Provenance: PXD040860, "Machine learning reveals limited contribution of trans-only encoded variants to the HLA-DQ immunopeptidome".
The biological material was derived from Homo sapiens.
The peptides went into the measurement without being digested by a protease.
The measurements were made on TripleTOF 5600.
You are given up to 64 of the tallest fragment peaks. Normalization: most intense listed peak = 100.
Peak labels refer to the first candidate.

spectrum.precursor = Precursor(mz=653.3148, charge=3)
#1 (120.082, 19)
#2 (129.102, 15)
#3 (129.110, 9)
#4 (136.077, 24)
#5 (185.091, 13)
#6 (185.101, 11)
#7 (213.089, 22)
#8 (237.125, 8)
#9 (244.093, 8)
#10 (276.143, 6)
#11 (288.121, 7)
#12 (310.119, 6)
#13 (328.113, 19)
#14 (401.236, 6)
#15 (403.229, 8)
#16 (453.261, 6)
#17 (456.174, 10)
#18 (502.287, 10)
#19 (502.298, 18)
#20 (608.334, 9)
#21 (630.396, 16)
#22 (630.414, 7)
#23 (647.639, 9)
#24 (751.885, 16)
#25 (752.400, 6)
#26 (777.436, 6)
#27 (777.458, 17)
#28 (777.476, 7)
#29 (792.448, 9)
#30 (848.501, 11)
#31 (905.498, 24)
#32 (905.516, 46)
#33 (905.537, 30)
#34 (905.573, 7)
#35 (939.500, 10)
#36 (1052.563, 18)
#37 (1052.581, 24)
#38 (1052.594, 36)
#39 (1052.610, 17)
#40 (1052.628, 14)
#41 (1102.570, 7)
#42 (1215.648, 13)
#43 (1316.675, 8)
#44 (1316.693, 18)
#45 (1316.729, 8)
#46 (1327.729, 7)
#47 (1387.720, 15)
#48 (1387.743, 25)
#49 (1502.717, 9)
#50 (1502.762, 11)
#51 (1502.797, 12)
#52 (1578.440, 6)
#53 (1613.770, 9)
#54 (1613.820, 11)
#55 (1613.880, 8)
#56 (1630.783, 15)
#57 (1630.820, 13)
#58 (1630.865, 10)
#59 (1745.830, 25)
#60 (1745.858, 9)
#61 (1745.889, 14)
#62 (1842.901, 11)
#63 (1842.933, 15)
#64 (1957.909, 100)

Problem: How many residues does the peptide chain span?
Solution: It contains 17 residues.

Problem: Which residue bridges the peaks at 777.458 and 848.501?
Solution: The two peaks differ by 71.043; this matches alanine (A), residue mass 71.037.

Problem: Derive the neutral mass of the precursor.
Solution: Neutral mass: 1956.923 Da; formula: (m/z − 1.00728) × 3.

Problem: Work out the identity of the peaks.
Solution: [(403.23, "y_3 +RDI"), (502.30, "y_4 +V"), (630.40, "y_5 +K"), (777.46, "y_6 +F"), (848.50, "y_7 +A"), (905.52, "y_8 +G"), (453.26, "y_8++"), (1052.59, "y_9 +F"), (1215.65, "y_10 +Y"), (608.33, "y_10++"), (1316.69, "y_11 +T"), (1387.74, "y_12 +A"), (1502.76, "y_13 +D"), (751.89, "y_13++"), (1630.82, "y_14 +Q"), (1745.86, "y_15 +D"), (1842.90, "y_16 +P"), (213.09, "b_2 +DP"), (328.11, "b_3 +D"), (456.17, "b_4 +Q"), (1613.82, "y_14-NH3"), (185.09, "a_2"), (647.64, "p-NH3+++"), (244.09, "int DQ"), (288.12, "int DAT"), (120.08, "immonium F"), (136.08, "immonium Y")]

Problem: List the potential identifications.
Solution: DPDQDATYFGAFKVRDI
Match confidence: confident, 99%
Lower-ranked matches: none

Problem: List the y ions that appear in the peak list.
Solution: y3, y4, y5, y6, y7, y8, y9, y10, y11, y12, y13, y14, y15 and y16.

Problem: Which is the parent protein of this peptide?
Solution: Tumor necrosis factor ligand superfamily member 11 (TNFSF11, O14788), residues 300 to 316.

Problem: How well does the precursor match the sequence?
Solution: Referenced to the computed m/z of 653.3145, the error is +0.4 ppm.

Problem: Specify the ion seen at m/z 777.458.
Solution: The ion y_6 gives the peak at m/z 777.458; it corresponds to the last 6 residues (FKVRDI), charge 1+.